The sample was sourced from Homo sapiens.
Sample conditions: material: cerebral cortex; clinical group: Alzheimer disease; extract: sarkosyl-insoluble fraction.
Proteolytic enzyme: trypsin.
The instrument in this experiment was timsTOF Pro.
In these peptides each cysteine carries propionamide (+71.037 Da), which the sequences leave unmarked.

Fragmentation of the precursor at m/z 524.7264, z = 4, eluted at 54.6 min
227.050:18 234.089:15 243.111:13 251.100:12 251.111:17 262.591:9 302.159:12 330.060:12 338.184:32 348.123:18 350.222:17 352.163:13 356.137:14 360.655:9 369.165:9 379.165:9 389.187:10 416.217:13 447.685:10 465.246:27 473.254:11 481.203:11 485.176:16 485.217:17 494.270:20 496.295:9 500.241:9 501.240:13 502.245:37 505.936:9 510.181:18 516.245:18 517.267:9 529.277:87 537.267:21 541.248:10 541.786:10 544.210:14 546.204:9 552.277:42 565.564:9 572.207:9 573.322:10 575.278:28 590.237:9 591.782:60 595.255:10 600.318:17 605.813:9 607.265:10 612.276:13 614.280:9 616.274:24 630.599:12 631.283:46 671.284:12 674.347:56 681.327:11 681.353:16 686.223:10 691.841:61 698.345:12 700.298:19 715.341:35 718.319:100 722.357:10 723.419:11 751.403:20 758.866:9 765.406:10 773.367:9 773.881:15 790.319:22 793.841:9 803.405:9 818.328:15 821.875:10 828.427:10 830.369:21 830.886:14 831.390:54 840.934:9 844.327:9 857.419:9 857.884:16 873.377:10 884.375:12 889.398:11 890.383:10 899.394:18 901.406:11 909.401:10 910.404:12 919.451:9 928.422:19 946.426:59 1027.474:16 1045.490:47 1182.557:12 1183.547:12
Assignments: 234.089 a2; 243.111 y3-NH3^2; 338.184 SLH internal; 350.222 LHV internal; 352.163 HVD internal; 465.246 LHVD internal; 485.176 EW(+31.99)H internal; 485.217 y3-NH3; 502.245 y3; 572.207 SEW(+31.99)H internal; 591.782 y9^2; 612.276 y14^3; 631.283 y4; 691.841 y11^2; 700.298 y5-H2O; 718.319 y5; 773.367 y12^2; 821.875 y13-H2O^2; 830.886 y13^2; 831.390 y6; 909.401 y14-NH3^2; 928.422 y7-H2O; 946.426 y7; 1027.474 y8-H2O; 1045.490 y8; 1182.557 y9
ID: SCCDYSLHVDISEW(+31.99)HK
Confidence in the match: 0.80
Other possibilities: none in contention
Measured neutral mass: 2094.876 Da